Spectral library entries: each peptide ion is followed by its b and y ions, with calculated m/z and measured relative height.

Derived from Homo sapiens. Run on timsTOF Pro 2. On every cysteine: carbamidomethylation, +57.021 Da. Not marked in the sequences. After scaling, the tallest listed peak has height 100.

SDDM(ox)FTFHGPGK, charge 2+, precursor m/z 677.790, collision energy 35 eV
301.187 41 (y3), 358.208 100 (y4), 465.129 56 (b4), 495.267 67 (y5)
642.336 58 (y6), 743.383 56 (y7), 890.452 46 (y8), 997.372 69 (b8)
1037.487 73 (y9), 1054.393 63 (b9), 1152.514 46 (y10)

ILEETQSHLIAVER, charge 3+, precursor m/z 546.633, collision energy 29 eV
227.175 33 (b2), 304.162 17 (y2), 403.230 29 (y3), 419.251 35 (y7^2)
462.767 49 (y8^2), 474.267 26 (y4), 526.796 35 (y9^2), 577.320 34 (y10^2)
587.351 33 (y5), 641.841 65 (y11^2), 700.435 35 (y6), 706.362 100 (y12^2)
762.904 41 (y13^2), 801.399 12 (b7), 837.494 19 (y7), 924.526 17 (y8)
1052.585 29 (y9), 1153.632 23 (y10)

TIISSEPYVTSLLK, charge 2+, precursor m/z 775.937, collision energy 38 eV
823.492 61 (y7), 891.446 100 (b8), 920.545 81 (y8), 1136.620 92 (y10)
1223.652 61 (y11), 1336.736 58 (y12)

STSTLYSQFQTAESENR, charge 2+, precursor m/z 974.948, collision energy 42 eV
505.237 43 (y4), 634.279 36 (y5), 653.314 43 (b6), 705.316 100 (y6)
806.364 39 (y7), 868.405 21 (b8), 934.422 24 (y8), 1081.491 41 (y9)
1296.582 22 (y11)

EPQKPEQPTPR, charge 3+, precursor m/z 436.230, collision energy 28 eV
272.172 72 (y2), 290.658 85 (b5^2), 355.161 77 (b3), 373.219 52 (y3)
470.272 100 (y4), 476.764 87 (y8^2), 483.256 81 (b4), 566.785 100 (b10^2)
580.309 94 (b5), 589.320 85 (y10^2), 598.331 100 (y5), 709.352 66 (b6)
727.373 69 (y6), 824.426 97 (y7)

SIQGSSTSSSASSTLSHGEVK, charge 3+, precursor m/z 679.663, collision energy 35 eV
329.182 73 (b3), 385.214 41 (y7^2), 432.245 49 (y4), 473.235 52 (b5)
522.770 93 (y10^2), 569.304 73 (y5), 601.804 67 (y12^2), 645.320 69 (y13^2)
656.336 46 (y6), 661.315 82 (b7), 688.836 100 (y14^2), 739.360 79 (y15^2)
769.420 25 (y7), 782.876 57 (y16^2), 826.392 34 (y17^2), 835.379 50 (b9)
854.903 67 (y18^2), 870.468 35 (y8), 918.932 70 (y19^2), 922.411 43 (b10)
957.500 21 (y9), 975.474 64 (y20^2), 1044.532 27 (y10), 1115.569 53 (y11)
1202.601 10 (y12)

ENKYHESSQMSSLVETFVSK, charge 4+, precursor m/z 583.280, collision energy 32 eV
268.129 72 (b4^2), 333.213 44 (y3), 480.282 41 (y4), 488.212 94 (b8^2)
535.251 41 (b4), 552.241 92 (b9^2), 581.329 71 (y5), 617.761 54 (b10^2)
661.278 50 (b11^2), 672.310 35 (b5), 704.794 56 (b12^2), 710.372 100 (y6)
761.336 77 (b13^2), 765.379 32 (y14^2), 801.353 44 (b6), 809.440 39 (y7)
888.385 26 (b7), 898.430 36 (y16^2), 922.524 34 (y8), 975.417 28 (b8)
1009.556 34 (y9), 1234.516 24 (b10)

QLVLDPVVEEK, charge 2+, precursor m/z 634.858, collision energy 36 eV
405.198 78 (y3), 700.388 81 (y6), 815.415 100 (y7), 928.499 28 (y8)
1027.567 29 (y9)

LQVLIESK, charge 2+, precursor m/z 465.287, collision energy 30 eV
234.145 96 (y2), 341.218 76 (b3), 363.187 82 (y3), 454.302 58 (b4)
476.271 13 (y4), 589.356 47 (y5), 688.424 100 (y6), 816.483 96 (y7)

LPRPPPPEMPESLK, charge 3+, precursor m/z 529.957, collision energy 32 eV
232.653 25 (b4^2), 260.197 26 (y2), 281.179 23 (b5^2), 287.166 20 (y5^2)
329.705 23 (b6^2), 347.229 18 (y3), 367.245 22 (b3), 378.232 1 (b7^2)
464.298 36 (b4), 476.271 7 (y4), 514.260 29 (y9^2), 561.351 15 (b5)
562.786 30 (y10^2), 573.324 100 (y5), 611.313 16 (y11^2), 689.363 23 (y12^2)
704.365 78 (y6), 737.890 17 (y13^2), 833.407 7 (y7), 884.499 26 (b8)
930.460 60 (y8), 1015.539 9 (b9), 1027.513 9 (y9)